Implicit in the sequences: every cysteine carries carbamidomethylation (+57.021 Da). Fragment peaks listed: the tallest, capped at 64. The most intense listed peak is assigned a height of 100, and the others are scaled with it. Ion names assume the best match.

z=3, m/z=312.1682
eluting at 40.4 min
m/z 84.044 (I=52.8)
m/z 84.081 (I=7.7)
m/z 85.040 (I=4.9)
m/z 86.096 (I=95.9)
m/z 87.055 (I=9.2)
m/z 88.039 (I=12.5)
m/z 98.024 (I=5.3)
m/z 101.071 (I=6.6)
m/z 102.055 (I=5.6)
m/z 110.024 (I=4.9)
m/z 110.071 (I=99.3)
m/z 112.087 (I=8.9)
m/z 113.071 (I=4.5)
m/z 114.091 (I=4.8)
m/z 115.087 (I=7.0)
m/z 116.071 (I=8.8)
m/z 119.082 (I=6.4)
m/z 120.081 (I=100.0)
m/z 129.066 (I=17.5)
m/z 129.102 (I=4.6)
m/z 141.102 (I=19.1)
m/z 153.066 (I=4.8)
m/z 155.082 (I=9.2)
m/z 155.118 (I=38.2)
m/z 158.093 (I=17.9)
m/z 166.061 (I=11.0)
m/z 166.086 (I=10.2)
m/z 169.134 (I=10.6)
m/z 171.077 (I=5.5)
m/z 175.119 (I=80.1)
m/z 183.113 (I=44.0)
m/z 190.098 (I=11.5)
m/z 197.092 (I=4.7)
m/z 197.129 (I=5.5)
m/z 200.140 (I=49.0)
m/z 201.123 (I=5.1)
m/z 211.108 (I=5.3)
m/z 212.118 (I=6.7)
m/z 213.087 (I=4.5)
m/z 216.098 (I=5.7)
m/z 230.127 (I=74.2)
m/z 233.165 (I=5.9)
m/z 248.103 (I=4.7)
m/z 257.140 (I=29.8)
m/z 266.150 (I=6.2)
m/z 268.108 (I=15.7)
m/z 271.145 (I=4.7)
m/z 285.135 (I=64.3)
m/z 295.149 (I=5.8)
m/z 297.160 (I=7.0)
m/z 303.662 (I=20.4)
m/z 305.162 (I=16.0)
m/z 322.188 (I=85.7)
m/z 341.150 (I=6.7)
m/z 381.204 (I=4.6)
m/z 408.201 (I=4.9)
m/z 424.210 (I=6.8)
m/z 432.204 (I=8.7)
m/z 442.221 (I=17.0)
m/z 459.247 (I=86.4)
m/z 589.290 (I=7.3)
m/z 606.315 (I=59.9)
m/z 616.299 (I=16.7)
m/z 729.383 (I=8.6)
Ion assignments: 175.119 y1 +R, 322.188 y2 +F, 459.247 y3 +H, 230.127 y3^2, 606.315 y4 +F, 303.662 y4^2, 216.098 b2 +TN, 158.093 y1-NH3, 305.162 y2-NH3, 442.221 y3-NH3, 589.290 y4-NH3, 295.149 y4-NH3^2, 257.140 FH-CO internal, 285.135 FH internal, 432.204 FHF internal, 86.096 imm(L/I), 87.055 imm(N), 110.071 imm(H), 112.087 imm(R-NH3), 120.081 imm(F)
Call: TNIFHFR (99%)
Molecular formula: C44H63N13O10 | Monoisotopic mass: 933.4821 Da | Precursor error: +0.7 ppm | Intensity explained: 64%

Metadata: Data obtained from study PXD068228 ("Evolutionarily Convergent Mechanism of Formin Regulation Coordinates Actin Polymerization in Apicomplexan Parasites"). The sample under study is from Toxoplasma gondii ME49. Recorded for this sample: strain: ME49; extract: in-gel tryptic digest. The digest was prepared with trypsin. For these measurements the instrument was Orbitrap Eclipse.